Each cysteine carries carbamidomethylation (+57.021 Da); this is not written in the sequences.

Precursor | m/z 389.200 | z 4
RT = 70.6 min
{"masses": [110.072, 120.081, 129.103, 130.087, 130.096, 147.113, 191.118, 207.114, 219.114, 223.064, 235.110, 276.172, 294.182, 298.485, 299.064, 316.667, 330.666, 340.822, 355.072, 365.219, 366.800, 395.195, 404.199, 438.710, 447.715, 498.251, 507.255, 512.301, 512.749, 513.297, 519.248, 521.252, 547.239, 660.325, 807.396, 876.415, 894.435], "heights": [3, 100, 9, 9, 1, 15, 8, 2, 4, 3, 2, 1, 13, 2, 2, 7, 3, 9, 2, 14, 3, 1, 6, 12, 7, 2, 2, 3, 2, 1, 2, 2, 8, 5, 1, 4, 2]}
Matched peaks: 110.072 imm(H), 120.081 imm(F), 129.103 y1-H2O, 130.087 y1-NH3, 147.113 y1, 191.118 int. FA-CO, 207.114 int. FS-CO, 219.114 int. FA, 235.110 int. FS, 276.172 y2-H2O, 294.182 y2, 330.666 b6 2+, 365.219 y3, 395.195 b7-H2O 2+, 404.199 b7 2+, 438.710 b8-H2O 2+, 447.715 b8 2+, 519.248 a5, 521.252 b9 2+, 547.239 b5, 660.325 b6, 807.396 b7, 876.415 b8-H2O, 894.435 b8
Putative peptide: SGQHHIFSFFAFK isolated at M+1 (leaning)
Neutral mass: 1552.771 Da (M+1 peak)

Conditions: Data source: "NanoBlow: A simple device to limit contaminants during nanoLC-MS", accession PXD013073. The biological source of the sample is Mus musculus. Experimental condition: material: brain tryptic digest; dose: 100 ng peptide injected. Proteolysis was carried out with trypsin. Instrument: Q Exactive; fragmentation: HCD.